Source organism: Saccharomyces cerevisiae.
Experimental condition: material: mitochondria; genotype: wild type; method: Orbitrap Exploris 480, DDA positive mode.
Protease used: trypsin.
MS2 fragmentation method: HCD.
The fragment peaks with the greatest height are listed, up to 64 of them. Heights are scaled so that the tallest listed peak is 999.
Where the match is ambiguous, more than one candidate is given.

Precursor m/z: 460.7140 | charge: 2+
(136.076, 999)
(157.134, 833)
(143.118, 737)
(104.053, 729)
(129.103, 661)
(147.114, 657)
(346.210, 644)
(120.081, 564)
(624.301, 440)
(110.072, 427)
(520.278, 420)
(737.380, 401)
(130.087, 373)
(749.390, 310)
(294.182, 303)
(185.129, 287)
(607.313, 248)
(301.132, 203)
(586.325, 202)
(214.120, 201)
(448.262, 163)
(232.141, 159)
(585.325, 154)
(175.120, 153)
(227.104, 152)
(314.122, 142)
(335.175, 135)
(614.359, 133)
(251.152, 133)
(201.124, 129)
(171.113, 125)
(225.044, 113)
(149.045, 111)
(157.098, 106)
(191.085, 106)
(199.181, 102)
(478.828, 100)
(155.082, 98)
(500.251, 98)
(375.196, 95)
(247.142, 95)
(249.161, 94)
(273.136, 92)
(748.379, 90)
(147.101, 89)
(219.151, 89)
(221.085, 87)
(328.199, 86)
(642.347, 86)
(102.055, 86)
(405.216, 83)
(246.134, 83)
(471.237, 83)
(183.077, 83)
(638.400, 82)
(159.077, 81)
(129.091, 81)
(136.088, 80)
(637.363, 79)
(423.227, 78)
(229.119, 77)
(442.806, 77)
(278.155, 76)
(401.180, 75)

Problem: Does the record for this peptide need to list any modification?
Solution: Yes, list cyclisation to pyroglutamate on the N-terminus.

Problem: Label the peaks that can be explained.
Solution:
102.055: imm(E)
104.053: imm(M)
120.081: imm(F)
129.103: y_1-H2O
130.087: y_1-NH3
147.114: y_1
155.082: a_2
183.077: b_2
294.182: y_2
314.122: b_3
405.216: y_3-H2O
423.227: y_3
520.278: y_4
607.313: y_5

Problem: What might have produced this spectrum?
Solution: {"(-17.03)-QAMSPEFK": "99%"}

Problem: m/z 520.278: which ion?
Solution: m/z 520.278: y_4, the last 4 residues (PEFK), charge 1+.

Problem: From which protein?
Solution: Serine hydroxymethyltransferase, mitochondrial (SHM1, P37292), residues 325 to 332.

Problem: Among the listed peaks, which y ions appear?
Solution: y1, y2, y3, y4 and y5.

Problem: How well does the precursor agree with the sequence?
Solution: From the calculated m/z, 460.7128, an error of +2.7 ppm follows.